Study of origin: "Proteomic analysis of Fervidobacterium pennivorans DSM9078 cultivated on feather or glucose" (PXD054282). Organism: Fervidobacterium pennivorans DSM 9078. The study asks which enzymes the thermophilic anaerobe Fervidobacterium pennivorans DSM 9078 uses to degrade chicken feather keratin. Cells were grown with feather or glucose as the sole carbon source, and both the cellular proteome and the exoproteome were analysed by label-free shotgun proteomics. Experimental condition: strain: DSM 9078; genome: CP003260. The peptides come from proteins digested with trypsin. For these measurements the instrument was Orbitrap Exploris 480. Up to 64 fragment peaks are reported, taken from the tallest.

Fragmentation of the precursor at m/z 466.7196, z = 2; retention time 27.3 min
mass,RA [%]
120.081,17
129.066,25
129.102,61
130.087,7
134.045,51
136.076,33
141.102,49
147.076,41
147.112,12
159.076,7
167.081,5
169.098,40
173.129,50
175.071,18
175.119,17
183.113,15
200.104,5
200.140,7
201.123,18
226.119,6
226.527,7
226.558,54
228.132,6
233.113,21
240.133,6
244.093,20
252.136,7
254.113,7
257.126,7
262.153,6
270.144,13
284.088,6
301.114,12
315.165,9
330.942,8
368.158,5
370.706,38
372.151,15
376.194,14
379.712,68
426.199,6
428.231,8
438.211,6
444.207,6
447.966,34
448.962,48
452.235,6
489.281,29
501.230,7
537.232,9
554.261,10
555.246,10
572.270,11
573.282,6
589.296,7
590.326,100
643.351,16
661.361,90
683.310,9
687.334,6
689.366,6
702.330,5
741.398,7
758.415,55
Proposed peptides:
1. SLNEGAQVD (99%)
Mods: none | Formula: C37H61N11O17 | Calculated monoisotopic mass: 931.4247 Da | Precursor mass error: -0.0 ppm | Matched intensity: 16%
Fragment assignments: 134.045 [y(1)]; 173.129 [a(2)]; 183.113 [b(2)-H2O]; 201.123 [b(2)]; 233.113 [y(2)]; 315.165 [b(3)]; 426.199 [b(4)-H2O]; 444.207 [b(4)]; 501.230 [b(5)]; 554.261 [b(6)-H2O]; 555.246 [b(6)-NH3]; 572.270 [b(6)]